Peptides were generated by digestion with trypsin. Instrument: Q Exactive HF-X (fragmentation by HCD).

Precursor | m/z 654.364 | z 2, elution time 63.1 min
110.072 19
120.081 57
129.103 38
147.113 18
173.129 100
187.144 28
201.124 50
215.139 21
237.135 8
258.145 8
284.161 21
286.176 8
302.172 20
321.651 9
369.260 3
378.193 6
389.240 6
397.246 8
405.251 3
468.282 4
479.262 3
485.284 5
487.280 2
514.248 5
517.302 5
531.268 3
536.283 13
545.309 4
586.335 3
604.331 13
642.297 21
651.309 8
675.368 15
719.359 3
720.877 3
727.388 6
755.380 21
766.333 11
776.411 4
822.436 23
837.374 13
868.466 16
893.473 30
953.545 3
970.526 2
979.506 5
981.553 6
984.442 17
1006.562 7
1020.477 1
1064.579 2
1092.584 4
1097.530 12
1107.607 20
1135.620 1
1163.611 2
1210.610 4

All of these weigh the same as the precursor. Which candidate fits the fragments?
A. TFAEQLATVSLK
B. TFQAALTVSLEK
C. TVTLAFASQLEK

TVTLAFASQLEK, candidate C.

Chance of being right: 0.99
Peaks accounted for:
ion	m/z
imm. F	120.08
y1-H2O	129.10
y1	147.11
a2	173.13
internal TL-CO	187.14
b2	201.12
internal TL	215.14
y2-H2O	258.15
b3-H2O	284.16
internal TLA	286.18
b3	302.17
y3	389.24
b4-H2O	397.25
b5-H2O	468.28
y4	517.30
y5	604.33
y6	675.37
y7	822.44
y8	893.47
y9	1006.56
y10	1107.61